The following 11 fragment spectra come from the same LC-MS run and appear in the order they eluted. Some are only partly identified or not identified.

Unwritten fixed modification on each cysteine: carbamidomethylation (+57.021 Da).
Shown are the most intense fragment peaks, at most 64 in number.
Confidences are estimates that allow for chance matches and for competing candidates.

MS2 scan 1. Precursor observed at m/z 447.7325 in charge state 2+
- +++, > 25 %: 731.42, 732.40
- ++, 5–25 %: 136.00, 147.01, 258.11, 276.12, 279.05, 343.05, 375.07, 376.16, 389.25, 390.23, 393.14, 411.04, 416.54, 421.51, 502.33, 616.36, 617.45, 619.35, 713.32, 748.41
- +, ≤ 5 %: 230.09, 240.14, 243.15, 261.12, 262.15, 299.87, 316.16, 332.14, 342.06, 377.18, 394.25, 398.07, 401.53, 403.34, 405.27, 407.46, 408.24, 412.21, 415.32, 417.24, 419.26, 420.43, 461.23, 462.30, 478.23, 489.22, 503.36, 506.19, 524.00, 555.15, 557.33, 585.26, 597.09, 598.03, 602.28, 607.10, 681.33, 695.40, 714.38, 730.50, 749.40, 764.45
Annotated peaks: 276.12 -> y2 | 389.25 -> y3 | 502.33 -> y4 | 616.36 -> y5 | 731.42 -> y6 | 279.05 -> b2 | 393.14 -> b3 | 506.19 -> b4 | 619.35 -> b5 | 748.41 -> b6 | 258.11 -> y2-H2O | 261.12 -> b2-H2O | 375.07 -> b3-H2O | 376.16 -> b3-NH3 | 489.22 -> b4-NH3 | 602.28 -> b5-NH3 | 390.23 -> y3 isotope | 394.25 -> b3 isotope | 503.36 -> y4 isotope | 617.45 -> y5 isotope | 732.40 -> y6 isotope | 749.40 -> b6 isotope
Top candidate: YN(+0.98)NILEK - confident, 98%
Molecular formula: C40H63N9O14
Monoisotopic mass: 893.4494 Da
Bond coverage: 6 of 6

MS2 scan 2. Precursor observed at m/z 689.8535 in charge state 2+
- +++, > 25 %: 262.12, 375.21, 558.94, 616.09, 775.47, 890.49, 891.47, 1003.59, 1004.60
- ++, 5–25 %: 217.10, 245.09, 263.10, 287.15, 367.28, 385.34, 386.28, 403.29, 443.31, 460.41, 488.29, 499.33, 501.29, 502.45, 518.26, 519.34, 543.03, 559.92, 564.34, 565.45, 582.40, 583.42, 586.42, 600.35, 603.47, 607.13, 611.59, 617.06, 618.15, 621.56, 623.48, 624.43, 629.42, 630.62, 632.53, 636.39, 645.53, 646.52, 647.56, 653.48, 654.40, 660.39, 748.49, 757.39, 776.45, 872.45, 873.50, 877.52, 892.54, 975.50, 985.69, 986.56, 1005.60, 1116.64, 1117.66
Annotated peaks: 403.29 -> y3 | 518.26 -> y4 | 646.52 -> y5 | 775.47 -> y6 | 890.49 -> y7 | 1003.59 -> y8 | 502.45 -> y8++ | 1116.64 -> y9 | 558.94 -> y9++ | 616.09 -> y10++ | 262.12 -> b2 | 375.21 -> b3 | 488.29 -> b4 | 603.47 -> b5 | 975.50 -> b8 | 385.34 -> y3-H2O | 501.29 -> y4-NH3 | 629.42 -> y5-NH3 | 757.39 -> y6-H2O | 872.45 -> y7-H2O | 985.69 -> y8-H2O | 986.56 -> y8-NH3 | 245.09 -> b2-NH3 | 586.42 -> b5-NH3 | 460.41 -> a4 | 647.56 -> y5 isotope | 776.45 -> y6 isotope | 891.47 -> y7 isotope | 1004.60 -> y8 isotope | 1117.66 -> y9 isotope
Top candidate: FNIIDEQDQKK with an M+1 precursor - confident, 99%
Molecular formula: C60H96N16O21
Monoisotopic mass: 1376.6936 Da
Bond coverage: 8 of 10

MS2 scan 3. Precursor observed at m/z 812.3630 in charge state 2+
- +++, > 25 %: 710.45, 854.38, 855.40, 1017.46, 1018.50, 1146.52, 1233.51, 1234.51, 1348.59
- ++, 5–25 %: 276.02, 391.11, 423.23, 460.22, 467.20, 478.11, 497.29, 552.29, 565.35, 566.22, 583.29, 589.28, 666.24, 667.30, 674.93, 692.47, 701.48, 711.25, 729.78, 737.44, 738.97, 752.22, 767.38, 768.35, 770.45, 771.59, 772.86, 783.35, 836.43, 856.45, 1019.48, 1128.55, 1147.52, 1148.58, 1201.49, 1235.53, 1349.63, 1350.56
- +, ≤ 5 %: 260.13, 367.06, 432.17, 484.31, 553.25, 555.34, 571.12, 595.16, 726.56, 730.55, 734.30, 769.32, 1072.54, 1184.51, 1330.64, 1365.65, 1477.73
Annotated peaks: 260.13 -> y2 | 423.23 -> y3 | 552.29 -> y4 | 666.24 -> y5 | 767.38 -> y6 | 854.38 -> y7 | 1017.46 -> y8 | 1146.52 -> y9 | 1233.51 -> y10 | 1348.59 -> y11 | 674.93 -> y11++ | 710.45 -> y12++ | 738.97 -> y13++ | 276.02 -> b3 | 391.11 -> b4 | 478.11 -> b5 | 770.45 -> b7 | 1072.54 -> b10 | 1201.49 -> b11 | 1477.73 -> b13 | 836.43 -> y7-H2O | 1128.55 -> y9-H2O | 1330.64 -> y11-H2O | 701.48 -> y12-H2O++ | 460.22 -> b5-H2O | 589.28 -> b6-H2O | 752.22 -> b7-H2O | 1184.51 -> b11-NH3 | 667.30 -> y5 isotope | 768.35 -> y6 isotope | 771.59 -> b7 isotope | 855.40 -> y7 isotope | 1018.50 -> y8 isotope | 1147.52 -> y9 isotope | 1234.51 -> y10 isotope | 1349.63 -> y11 isotope
Top candidate: FGAN(+0.98)SEYSTNEYIK - confident, 98%
Molecular formula: C72H102N16O27
Monoisotopic mass: 1622.7100 Da
Bond coverage: 13 of 13

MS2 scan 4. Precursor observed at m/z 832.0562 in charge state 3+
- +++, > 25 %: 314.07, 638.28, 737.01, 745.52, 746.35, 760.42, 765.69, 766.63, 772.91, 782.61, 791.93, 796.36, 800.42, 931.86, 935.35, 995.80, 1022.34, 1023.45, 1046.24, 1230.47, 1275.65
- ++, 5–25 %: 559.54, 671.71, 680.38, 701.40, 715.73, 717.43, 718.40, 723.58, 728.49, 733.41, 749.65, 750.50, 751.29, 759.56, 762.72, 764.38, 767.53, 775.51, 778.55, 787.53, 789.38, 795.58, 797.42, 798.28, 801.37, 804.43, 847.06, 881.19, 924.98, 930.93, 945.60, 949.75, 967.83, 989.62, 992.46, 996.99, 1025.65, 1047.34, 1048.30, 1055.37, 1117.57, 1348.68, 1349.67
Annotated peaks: 733.41 -> y6 | 935.35 -> y8 | 1022.34 -> y9 | 746.35 -> y13++ | 924.98 -> y16++ | 775.51 -> b6 | 1117.57 -> b9 | 737.01 -> b12++ | 995.80 -> b17++ | 559.54 -> b9++ or y10-H2O++ | 680.38 -> b11++ or y12-H2O++ | 1023.45 -> y9 isotope
Top candidate: KLQEFENN(+0.98)LQNLSSDNDLEDK - possible, 40%; else KLQEFEN(+0.98)NLQNLSSDNDLEDK - unlikely, 35%; else KLQEFENNLQN(+0.98)LSSDNDLEDK - unlikely, 5%

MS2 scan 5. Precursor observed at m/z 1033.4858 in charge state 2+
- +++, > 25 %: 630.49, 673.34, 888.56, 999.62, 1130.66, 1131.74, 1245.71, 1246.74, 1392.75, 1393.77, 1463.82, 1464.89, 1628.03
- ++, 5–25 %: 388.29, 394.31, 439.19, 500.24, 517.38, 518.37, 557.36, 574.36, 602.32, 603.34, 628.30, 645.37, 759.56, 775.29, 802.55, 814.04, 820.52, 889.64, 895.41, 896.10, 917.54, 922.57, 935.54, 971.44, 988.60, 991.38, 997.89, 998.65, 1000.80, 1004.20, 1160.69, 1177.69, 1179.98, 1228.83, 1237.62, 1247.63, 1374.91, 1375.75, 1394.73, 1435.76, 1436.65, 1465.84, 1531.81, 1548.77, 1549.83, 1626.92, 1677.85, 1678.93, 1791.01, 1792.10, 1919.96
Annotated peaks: 388.29 -> y3 | 517.38 -> y4 | 630.49 -> y5 | 759.56 -> y6 | 888.56 -> y7 | 1130.66 -> y9 | 1245.71 -> y10 | 1392.75 -> y11 | 1463.82 -> y12 | 1626.92 -> y13 | 814.04 -> y13++ | 439.19 -> b4 | 602.32 -> b5 | 673.34 -> b6 | 820.52 -> b7 | 935.54 -> b8 | 1177.69 -> b10 | 1435.76 -> b12 | 1548.77 -> b13 | 1677.85 -> b14 | 1791.01 -> b15 | 998.65 -> y8-H2O | 999.62 -> y8-NH3 | 1374.91 -> y11-H2O | 1375.75 -> y11-NH3 | 802.55 -> b7-H2O | 917.54 -> b8-H2O | 1531.81 -> b13-NH3 | 574.36 -> a5 | 645.37 -> a6 | 518.37 -> y4 isotope | 889.64 -> y7 isotope | 1000.80 -> y8-NH3 isotope | 1131.74 -> y9 isotope | 1246.74 -> y10 isotope | 1393.77 -> y11 isotope | 1436.65 -> b12 isotope | 1464.89 -> y12 isotope | 1549.83 -> b13 isotope | 1628.03 -> y13 isotope | 1678.93 -> b14 isotope | 1792.10 -> b15 isotope
Top candidate: GFAYYAFDNQEELELQK with an M+1 precursor - confident, 99%
Molecular formula: C95H133N21O31
Monoisotopic mass: 2063.9476 Da
Bond coverage: 11 of 16

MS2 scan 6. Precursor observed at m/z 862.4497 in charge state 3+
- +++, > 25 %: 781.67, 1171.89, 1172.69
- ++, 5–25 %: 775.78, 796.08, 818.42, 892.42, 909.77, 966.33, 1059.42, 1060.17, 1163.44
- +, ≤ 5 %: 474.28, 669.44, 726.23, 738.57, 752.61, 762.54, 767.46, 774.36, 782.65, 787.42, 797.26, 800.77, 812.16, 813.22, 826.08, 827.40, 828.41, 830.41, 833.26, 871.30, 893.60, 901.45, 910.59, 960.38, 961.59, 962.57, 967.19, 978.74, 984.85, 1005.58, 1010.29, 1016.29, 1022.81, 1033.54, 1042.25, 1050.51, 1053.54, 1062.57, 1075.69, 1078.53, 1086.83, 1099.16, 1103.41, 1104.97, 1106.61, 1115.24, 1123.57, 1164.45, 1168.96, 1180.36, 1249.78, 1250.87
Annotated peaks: 892.42 -> y8 | 1005.58 -> y9 | 796.08 -> y14++ | 909.77 -> y16++ | 966.33 -> y17++ | 1059.42 -> y18++ | 1171.89 -> y20++ | 1033.54 -> b9-H2O | 781.67 -> y20+++ or b13-H2O++ | 893.60 -> y8 isotope
Top candidate: NQPQWINLGNNHYILATFAELK with an M+1 precursor - unlikely, 25%; else NQPQWIN(+0.98)LGNNHYILATFAELK - unlikely, 25%; else NQPQWINLGN(+0.98)NHYILATFAELK - unlikely, 20%; else NQPQWINLGNN(+0.98)HYILATFAELK - unlikely, 20%

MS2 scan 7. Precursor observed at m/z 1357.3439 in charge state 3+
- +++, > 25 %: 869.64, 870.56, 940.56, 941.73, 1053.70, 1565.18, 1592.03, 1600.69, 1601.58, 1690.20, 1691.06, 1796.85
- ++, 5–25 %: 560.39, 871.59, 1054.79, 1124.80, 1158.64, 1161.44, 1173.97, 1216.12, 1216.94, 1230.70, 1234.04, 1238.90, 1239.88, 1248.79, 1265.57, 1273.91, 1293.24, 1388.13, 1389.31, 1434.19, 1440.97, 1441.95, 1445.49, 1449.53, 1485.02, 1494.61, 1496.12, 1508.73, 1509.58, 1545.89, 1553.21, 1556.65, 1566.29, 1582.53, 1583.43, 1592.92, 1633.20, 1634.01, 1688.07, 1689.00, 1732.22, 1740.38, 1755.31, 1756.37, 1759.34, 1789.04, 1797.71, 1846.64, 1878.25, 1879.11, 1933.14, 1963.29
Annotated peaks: 560.39 -> y5 | 869.64 -> y8 | 940.56 -> y9 | 1053.70 -> y10 | 1124.80 -> y11 | 1601.58 -> y15 | 1689.00 -> y16 | 1158.64 -> y22++ | 1216.12 -> y23++ | 1273.91 -> y24++ | 1445.49 -> y27++ | 1496.12 -> y28++ | 1553.21 -> y29++ | 1633.20 -> y30++ | 1690.20 -> y31++ | 1796.85 -> y33++ | 1878.25 -> y34++ | 1508.73 -> b27++ | 1565.18 -> b28++ | 1600.69 -> b29++ | 1755.31 -> b32++ | 1592.03 -> b29-H2O++ | 870.56 -> y8 isotope | 941.73 -> y9 isotope | 1054.79 -> y10 isotope
Top candidate: TIVYNVNCDTITEDDRILSSASCTTN(+0.98)ALAPLVNALDK with an M+1 precursor - probable, 90%
Molecular formula: C171H282N46O64S2
Monoisotopic mass: 4067.9667 Da
Bond coverage: 17 of 36

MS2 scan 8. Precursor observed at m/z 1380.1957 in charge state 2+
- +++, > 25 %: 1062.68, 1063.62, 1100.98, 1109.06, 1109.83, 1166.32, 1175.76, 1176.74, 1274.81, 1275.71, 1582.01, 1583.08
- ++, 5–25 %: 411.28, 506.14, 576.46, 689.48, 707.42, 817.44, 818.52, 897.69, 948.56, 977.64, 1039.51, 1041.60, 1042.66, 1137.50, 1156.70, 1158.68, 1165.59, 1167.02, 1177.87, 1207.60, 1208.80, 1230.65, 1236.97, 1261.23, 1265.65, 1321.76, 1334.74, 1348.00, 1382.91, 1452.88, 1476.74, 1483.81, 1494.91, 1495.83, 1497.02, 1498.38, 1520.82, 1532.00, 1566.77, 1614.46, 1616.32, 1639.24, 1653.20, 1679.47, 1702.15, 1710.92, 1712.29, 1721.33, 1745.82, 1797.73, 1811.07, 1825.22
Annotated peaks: 948.56 -> y9 | 1062.68 -> y10 | 1175.76 -> y11 | 1274.81 -> y12 | 1494.91 -> y14 | 1582.01 -> y15 | 1710.92 -> y16 | 1109.06 -> y20++ | 1321.76 -> b12 | 1811.07 -> b16 | 689.48 -> y7-NH3 | 817.44 -> y8-NH3 | 1158.68 -> y11-NH3 | 411.28 -> b4-H2O | 1566.77 -> b14-NH3 | 1176.74 -> y11 isotope | 1275.71 -> y12 isotope
Top candidate: EVISLPFFN(+0.98)ESGYVLNNQNFGAGLK with an M+1 precursor - possible, 55%; else EVISLPFFNESGYVLN(+0.98)NQNFGAGLK with an M+1 precursor - unlikely, 20%; else EVISLPFFNESGYVLNNQN(+0.98)FGAGLK with an M+1 precursor - unlikely, 10%

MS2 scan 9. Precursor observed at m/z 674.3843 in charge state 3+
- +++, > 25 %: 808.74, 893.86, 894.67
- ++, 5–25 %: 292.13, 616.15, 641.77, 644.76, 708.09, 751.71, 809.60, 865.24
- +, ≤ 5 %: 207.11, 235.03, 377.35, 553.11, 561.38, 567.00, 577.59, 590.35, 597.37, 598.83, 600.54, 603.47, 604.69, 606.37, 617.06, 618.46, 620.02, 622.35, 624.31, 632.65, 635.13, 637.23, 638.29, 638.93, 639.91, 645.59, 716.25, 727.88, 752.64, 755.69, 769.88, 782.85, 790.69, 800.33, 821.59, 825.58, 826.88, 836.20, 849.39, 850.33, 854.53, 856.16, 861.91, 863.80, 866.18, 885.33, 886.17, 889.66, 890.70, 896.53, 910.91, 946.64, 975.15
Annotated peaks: 590.35 -> y5 | 616.15 -> y11++ | 708.09 -> y13++ | 751.71 -> y14++ | 808.74 -> y15++ | 865.24 -> y16++ | 893.86 -> y17++ | 975.15 -> y18++ | 235.03 -> b2 | 292.13 -> b3 | 606.37 -> b6 | 207.11 -> a2
Top candidate: AYGLNSALVEISLVLDSKK with an M+1 precursor - confident, 98%
Molecular formula: C91H154N22O29
Monoisotopic mass: 2019.1252 Da
Bond coverage: 8 of 18

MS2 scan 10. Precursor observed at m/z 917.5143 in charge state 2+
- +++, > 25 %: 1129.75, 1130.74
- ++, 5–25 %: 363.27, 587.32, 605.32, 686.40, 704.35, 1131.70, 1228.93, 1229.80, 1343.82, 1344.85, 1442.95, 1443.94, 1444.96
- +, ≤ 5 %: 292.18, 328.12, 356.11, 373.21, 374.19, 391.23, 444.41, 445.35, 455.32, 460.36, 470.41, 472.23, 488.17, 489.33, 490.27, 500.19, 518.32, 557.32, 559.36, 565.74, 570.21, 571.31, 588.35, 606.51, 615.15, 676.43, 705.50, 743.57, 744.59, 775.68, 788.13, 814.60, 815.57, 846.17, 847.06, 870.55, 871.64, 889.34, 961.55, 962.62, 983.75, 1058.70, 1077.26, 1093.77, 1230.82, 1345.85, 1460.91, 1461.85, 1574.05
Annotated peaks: 444.41 -> y4 | 557.32 -> y5 | 775.68 -> y7 | 1129.75 -> y10 | 1228.93 -> y11 | 1343.82 -> y12 | 1442.95 -> y13 | 391.23 -> b4 | 490.27 -> b5 | 605.32 -> b6 | 1574.05 -> b15 | 472.23 -> b5-H2O | 587.32 -> b6-H2O | 363.27 -> a4 | 676.43 -> a7 | 686.40 -> b7-H2O or y6-H2O | 704.35 -> b7 or y6 | 588.35 -> b6-H2O isotope | 606.51 -> b6 isotope | 1130.74 -> y10 isotope | 1229.80 -> y11 isotope | 1344.85 -> y12 isotope | 1443.94 -> y13 isotope
Top candidate: SFGVVDVPQEAFLAILK with an M+1 precursor - confident, 99%
Molecular formula: C87H137N19O24
Monoisotopic mass: 1832.0084 Da
Bond coverage: 8 of 16

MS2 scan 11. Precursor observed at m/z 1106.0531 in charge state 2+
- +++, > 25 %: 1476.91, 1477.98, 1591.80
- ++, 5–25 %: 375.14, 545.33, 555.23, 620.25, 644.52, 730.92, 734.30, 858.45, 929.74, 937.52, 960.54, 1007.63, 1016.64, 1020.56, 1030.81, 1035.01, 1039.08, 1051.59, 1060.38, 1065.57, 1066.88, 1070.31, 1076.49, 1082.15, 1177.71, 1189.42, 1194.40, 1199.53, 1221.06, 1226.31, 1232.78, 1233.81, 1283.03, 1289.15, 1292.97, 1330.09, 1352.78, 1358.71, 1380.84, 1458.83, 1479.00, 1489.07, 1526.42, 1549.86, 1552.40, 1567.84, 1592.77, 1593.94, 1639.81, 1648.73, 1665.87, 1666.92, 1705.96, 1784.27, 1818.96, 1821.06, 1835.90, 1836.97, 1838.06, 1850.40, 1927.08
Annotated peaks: 375.14 -> y3 | 545.33 -> y5 | 644.52 -> y6 | 858.45 -> y8 | 929.74 -> y9 | 1016.64 -> y10 | 1232.78 -> y12 | 1476.91 -> y14 | 1591.80 -> y15 | 734.30 -> b6 | 1065.57 -> b9 | 1194.40 -> b10 | 1352.78 -> b12 | 1665.87 -> b15 | 1835.90 -> b17 | 1458.83 -> y14-H2O | 960.54 -> b8-H2O | 1648.73 -> b15-NH3 | 1818.96 -> b17-NH3 | 1233.81 -> y12 isotope | 1477.98 -> y14 isotope | 1592.77 -> y15 isotope | 1666.92 -> b15 isotope | 1836.97 -> b17 isotope
Top candidate: NFEDLDPFSESATIVGILDK with an M+1 precursor - confident, 99%
Molecular formula: C99H152N22O35
Monoisotopic mass: 2209.0790 Da
Bond coverage: 10 of 19

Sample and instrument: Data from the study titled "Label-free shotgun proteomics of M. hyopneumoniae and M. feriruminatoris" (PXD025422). Species in the dataset: Mesomycoplasma hyopneumoniae 232 and Mycoplasma feriruminatoris. Washed cell pellets lysed in urea or SDS (FASP) buffer, reduced, alkylated, digested with Lys-C then trypsin, C18 desalted; nanoLC C18 120 min gradient on LTQ-Orbitrap Velos Pro, positive DDA top-20 CID. Sample details: strain: 232; material: cells; medium: Hayflick medium without glucose with 0.5% sodium pyruvate; time: 48 h growth. Digest: trypsin. The instrument in this experiment was LTQ Orbitrap Velos; ions were fragmented by CID. Fragment masses are of low resolution, good to about 0.5 m/z.